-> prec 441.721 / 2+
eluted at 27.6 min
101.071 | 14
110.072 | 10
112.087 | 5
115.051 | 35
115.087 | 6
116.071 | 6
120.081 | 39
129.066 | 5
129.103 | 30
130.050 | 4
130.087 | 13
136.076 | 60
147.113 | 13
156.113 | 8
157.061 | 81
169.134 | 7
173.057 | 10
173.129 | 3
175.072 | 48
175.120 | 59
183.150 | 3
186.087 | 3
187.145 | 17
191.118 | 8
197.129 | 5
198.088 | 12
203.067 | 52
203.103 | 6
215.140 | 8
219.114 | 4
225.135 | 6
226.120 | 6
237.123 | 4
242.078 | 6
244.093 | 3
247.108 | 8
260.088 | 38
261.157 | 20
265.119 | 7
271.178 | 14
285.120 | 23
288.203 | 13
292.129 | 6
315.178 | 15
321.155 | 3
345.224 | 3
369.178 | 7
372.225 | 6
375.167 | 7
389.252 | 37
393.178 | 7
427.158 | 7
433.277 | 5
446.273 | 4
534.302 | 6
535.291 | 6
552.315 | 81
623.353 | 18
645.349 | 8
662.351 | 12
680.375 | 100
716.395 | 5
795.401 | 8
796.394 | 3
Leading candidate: SDGAYTLR
Confidence: 99%
Modifications: none; Chemical formula: C37H59N11O14; Theoretical neutral mass: 881.4243 Da; Share of listed intensity explained: 61%; Bonds covered: 7 of 7; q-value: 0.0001; Protein match: ABC transporter domain-containing protein (HMPREF9195_00534, A0AA87NTI2); Residues: 256-263; Measured neutral mass: 881.427 Da; Residues whose order the peaks leave open: none
Ion assignments: 175.120 [y1], 288.203 [y2], 389.252 [y3], 552.315 [y4], 623.353 [y5], 680.375 [y6], 795.401 [y7], 203.067 [b2], 260.088 [b3], 271.178 [y2-NH3], 372.225 [y3-NH3], 534.302 [y4-H2O], 535.291 [y4-NH3], 242.078 [b3-H2O], 175.072 [a2], 101.071 [int. GA-CO], 129.066 [int. GA], 173.057 [int. DG], 187.145 [int. TL-CO], 197.129 [int. TL-H2O], 215.140 [int. TL], 237.123 [int. YT-CO], 244.093 [int. DGA], 247.108 [int. YT-H2O], 265.119 [int. YT], 292.129 [int. GAY], 393.178 [int. GAYT], 112.087 [Imm-R-NH3], 136.076 [Imm-Y]

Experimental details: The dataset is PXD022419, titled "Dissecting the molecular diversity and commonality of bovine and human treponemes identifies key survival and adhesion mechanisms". Conditions of this sample: organism: Treponema sp. T19; material: cell pellet. Digest: trypsin. The peptides were measured on Q Exactive.